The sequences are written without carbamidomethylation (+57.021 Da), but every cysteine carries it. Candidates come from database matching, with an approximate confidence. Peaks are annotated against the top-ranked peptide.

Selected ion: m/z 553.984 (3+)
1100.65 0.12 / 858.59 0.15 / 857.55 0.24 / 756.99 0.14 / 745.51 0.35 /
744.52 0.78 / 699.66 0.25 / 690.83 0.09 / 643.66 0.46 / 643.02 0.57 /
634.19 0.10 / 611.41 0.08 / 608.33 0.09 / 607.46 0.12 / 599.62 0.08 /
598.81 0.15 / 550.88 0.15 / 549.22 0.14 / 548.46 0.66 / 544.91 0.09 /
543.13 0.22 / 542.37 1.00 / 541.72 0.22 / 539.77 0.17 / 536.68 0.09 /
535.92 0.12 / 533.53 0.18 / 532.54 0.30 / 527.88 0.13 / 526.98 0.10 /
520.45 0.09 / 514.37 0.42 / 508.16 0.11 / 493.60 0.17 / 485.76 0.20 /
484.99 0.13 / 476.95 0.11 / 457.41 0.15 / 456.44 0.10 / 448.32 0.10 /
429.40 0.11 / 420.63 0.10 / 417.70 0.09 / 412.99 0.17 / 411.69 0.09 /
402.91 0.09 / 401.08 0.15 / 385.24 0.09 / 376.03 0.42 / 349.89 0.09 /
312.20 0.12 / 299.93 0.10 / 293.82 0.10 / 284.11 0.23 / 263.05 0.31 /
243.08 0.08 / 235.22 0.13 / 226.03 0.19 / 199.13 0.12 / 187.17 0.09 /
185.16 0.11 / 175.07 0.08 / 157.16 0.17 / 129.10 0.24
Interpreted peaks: 175.07 is y1 | 514.37 is y4 | 744.52 is y6 | 857.55 is y7 | 429.40 is y7++ | 493.60 is y8++ | 1100.65 is y9 | 550.88 is y9++ | 607.46 is y10++ | 643.02 is y11++ | 699.66 is y12++ | 756.99 is y13++ | 263.05 is b2 | 376.03 is b3 | 157.16 is y1-H2O | 745.51 is y6 isotope | 858.59 is y7 isotope
Likeliest peptide: M(+15.99)DIALDKITEIILR (near certain, 99%)
Modifications: oxidation on M1; Theoretical neutral mass: 1658.9277 Da; Explained intensity: 37%; Stretches of unproven order: T9-E10

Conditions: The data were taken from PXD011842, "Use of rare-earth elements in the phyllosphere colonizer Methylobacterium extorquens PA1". Taxonomy: Methylorubrum extorquens PA1. Conditions of this sample: strain: PA1; material: bacterial cells; setting: in planta (Arabidopsis thaliana phyllosphere). The proteins had been digested by trypsin. Measured on Orbitrap Fusion (HCD). Low-resolution MS/MS; allow 0.5 m/z on fragment masses.